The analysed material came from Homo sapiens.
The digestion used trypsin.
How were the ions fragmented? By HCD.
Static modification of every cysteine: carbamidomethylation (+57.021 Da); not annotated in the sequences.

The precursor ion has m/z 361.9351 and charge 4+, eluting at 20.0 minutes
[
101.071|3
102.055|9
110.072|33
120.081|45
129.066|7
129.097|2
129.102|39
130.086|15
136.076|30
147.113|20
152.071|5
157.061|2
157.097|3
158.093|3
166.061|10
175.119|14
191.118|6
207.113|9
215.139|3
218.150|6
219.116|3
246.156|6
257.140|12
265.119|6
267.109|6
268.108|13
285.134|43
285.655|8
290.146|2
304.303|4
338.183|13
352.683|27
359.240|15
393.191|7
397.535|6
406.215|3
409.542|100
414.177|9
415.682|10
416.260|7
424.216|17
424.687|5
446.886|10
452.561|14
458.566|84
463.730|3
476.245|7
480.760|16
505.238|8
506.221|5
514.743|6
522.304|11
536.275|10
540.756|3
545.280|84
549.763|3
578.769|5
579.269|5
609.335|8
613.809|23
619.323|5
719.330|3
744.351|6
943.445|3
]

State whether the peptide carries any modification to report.
No, none to report.

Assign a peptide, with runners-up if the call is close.
AFHELSREEQAK
Confidence in the match: firm

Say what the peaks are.
immonium Q 101.071 | immonium E 102.055 | immonium H 110.072 | immonium F 120.081 | y1-H2O 129.102 | y1-NH3 130.086 | y1 147.113 | a2 191.118 | y2 218.150 | int(FH-CO) 257.140 | int(HE) 267.109 | int(FH) 285.134 | y10^3+ 409.542 | int(FHE) 414.177 | y7^2+ 424.216 | y11^3+ 458.566 | y8^2+ 480.760 | y9-H2O^2+ 536.275 | y9^2+ 545.280 | y10^2+ 613.809